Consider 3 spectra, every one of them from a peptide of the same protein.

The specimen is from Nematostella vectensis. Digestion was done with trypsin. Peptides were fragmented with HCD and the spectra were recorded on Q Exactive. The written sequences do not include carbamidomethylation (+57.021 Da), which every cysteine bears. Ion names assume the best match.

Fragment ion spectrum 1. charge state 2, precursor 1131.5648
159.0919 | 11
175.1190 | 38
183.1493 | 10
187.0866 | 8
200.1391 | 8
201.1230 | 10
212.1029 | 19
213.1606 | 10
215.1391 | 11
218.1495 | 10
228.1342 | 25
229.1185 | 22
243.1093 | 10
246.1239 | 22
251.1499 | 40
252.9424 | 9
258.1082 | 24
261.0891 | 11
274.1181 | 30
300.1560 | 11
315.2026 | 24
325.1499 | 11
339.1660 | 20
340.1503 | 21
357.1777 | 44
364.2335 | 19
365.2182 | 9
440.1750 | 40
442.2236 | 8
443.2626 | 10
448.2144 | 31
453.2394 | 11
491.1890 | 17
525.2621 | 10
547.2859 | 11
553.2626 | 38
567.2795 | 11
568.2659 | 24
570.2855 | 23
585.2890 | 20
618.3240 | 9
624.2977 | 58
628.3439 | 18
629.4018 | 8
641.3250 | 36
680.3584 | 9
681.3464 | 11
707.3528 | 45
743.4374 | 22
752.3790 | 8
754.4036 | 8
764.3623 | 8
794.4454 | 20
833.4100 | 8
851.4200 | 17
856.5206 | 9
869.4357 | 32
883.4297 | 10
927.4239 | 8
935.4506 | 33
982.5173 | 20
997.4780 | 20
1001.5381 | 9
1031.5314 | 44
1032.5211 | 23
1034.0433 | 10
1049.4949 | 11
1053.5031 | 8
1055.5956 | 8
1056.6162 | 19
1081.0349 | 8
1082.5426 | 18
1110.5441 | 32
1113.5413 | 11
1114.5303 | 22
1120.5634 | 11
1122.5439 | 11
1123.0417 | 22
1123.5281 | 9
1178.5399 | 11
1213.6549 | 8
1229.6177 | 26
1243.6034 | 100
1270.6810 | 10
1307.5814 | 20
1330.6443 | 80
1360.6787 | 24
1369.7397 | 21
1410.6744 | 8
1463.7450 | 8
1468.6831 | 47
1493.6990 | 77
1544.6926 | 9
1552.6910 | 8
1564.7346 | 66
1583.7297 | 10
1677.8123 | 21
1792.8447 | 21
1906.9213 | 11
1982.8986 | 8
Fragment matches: 175.1190 -> y1+ | 448.2144 -> y4+ | 547.2859 -> y5+ | 618.3240 -> y6+ | 1031.5314 -> y10+ | 1243.6034 -> y12+ | 1330.6443 -> y13+ | 1493.6990 -> y14+ | 1564.7346 -> y15+ | 1677.8123 -> y16+ | 1792.8447 -> y17+ | 258.1082 -> b2+ | 357.1777 -> b3+ | 585.2890 -> b5+ | 339.1660 -> b3-H2O+ | 340.1503 -> b3-NH3+ | 453.2394 -> b4-NH3+ | 567.2795 -> b5-H2O+ | 568.2659 -> b5-NH3+ | 680.3584 -> b6-H2O+ | 681.3464 -> b6-NH3+ | 752.3790 -> b7-NH3+ | 1122.5439 -> precursor-H2O++ | 1123.0417 -> precursor-NH3++ | 300.1560 -> int DLA | 159.0919 -> immonium W
Hits:
- QEVIDLAYSPDGGWLAVASDR (90%)

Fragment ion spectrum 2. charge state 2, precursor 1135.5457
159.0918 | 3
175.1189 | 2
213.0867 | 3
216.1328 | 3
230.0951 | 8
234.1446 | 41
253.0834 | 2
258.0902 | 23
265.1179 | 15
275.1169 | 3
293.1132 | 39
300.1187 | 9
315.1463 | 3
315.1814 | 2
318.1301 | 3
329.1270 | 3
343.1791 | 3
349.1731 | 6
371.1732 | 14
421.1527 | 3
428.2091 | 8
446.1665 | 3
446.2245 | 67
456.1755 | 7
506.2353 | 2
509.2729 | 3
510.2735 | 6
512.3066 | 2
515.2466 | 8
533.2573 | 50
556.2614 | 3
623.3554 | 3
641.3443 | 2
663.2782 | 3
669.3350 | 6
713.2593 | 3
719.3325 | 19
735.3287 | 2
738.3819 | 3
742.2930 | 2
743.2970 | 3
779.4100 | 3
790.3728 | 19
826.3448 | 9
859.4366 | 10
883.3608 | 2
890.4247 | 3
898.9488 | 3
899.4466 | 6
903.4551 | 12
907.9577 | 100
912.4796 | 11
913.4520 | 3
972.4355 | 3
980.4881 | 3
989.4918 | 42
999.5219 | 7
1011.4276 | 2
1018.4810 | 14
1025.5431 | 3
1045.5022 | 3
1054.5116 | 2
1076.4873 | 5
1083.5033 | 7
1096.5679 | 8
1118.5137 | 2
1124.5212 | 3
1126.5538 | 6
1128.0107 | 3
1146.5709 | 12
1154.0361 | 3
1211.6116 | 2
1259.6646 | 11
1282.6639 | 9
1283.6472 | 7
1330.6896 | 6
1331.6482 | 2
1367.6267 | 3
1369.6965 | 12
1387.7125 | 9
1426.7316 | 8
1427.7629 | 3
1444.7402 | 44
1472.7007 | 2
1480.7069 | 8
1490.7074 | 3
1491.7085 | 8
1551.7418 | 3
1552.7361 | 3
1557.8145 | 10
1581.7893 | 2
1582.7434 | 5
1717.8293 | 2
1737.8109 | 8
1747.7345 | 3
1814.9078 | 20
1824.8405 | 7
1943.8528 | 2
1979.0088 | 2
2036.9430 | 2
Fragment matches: 234.1446 -> y2+ | 349.1731 -> y3+ | 446.2245 -> y4+ | 533.2573 -> y5+ | 719.3325 -> y6+ | 790.3728 -> y7+ | 903.4551 -> y8+ | 1018.4810 -> y9+ | 1146.5709 -> y10+ | 1259.6646 -> y11+ | 1330.6896 -> y12+ | 1387.7125 -> y13+ | 1444.7402 -> y14+ | 1557.8145 -> y15+ | 779.4100 -> y15++ | 1717.8293 -> y16+ | 859.4366 -> y16++ | 1814.9078 -> y17+ | 907.9577 -> y17++ | 989.4918 -> y18++ | 293.1132 -> b2+ | 456.1755 -> b3+ | 713.2593 -> b5+ | 826.3448 -> b6+ | 883.3608 -> b7+ | 1011.4276 -> b9+ | 1124.5212 -> b10+ | 1367.6267 -> b12+ | 1480.7069 -> b13+ | 1551.7418 -> b14+ | 1737.8109 -> b15+ | 1824.8405 -> b16+ | 2036.9430 -> b18+ | 216.1328 -> y2-H2O+ | 428.2091 -> y4-H2O+ | 515.2466 -> y5-H2O+ | 1369.6965 -> y13-H2O+ | 1426.7316 -> y14-H2O+ | 898.9488 -> y17-H2O++ | 899.4466 -> y17-NH3++ | 980.4881 -> y18-H2O++ | 1045.5022 -> y19-NH3++ | 265.1179 -> a2+ | 1126.5538 -> precursor-H2O++ | 213.0867 -> int PD | 230.0951 -> int PC-CO | 258.0902 -> int PC | 300.1187 -> int SPD | 371.1732 -> int PCI | 421.1527 -> int YPC | 159.0918 -> immonium W | 1552.7361 -> b14+ M+1
Hits:
- YEYPCIGGAIKDIAWSPDSK (99%)

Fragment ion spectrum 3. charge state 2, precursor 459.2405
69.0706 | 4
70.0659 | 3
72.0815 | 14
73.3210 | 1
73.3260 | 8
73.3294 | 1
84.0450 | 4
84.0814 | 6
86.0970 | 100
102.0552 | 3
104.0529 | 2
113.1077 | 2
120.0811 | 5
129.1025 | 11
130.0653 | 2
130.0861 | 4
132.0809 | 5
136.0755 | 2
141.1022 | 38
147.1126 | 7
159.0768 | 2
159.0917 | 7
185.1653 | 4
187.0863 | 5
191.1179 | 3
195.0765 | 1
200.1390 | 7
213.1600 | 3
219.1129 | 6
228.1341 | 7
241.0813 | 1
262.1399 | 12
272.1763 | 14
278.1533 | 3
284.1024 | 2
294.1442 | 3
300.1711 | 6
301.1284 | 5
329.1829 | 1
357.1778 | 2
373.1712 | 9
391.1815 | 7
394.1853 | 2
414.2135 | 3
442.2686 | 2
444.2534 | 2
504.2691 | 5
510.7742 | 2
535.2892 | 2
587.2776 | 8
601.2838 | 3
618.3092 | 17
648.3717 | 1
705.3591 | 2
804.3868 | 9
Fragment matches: 147.1126 -> y1+ | 262.1399 -> y2+ | 391.1815 -> y3+ | 504.2691 -> y4+ | 618.3092 -> y5+ | 804.3868 -> y6+ | 300.1711 -> b2+ | 414.2135 -> b3+ | 129.1025 -> y1-H2O+ | 130.0861 -> y1-NH3+ | 373.1712 -> y3-H2O+ | 601.2838 -> y5-NH3+ | 394.1853 -> y6-NH3++ | 272.1763 -> a2+ | 200.1390 -> int NI-CO | 228.1341 -> int NI | 301.1284 -> int WN | 357.1778 -> int NIE | 84.0450 -> immonium E-H2O | 84.0814 -> immonium K-NH3 | 86.0970 -> immonium L/I | 102.0552 -> immonium E | 159.0917 -> immonium W
Hits:
- IWNIEDK (99%)

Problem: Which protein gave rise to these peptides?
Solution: Actin-interacting protein 1 (NEMVEDRAFT_v1g164461, A7RZB4).

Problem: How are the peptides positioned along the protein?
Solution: YEYPCIGGAIKDIAWSPDSK (96-115), IWNIEDK (264-270), QEVIDLAYSPDGGWLAVASDR (490-510).

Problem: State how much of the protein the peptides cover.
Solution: 48 of 606 amino acid residues (8%).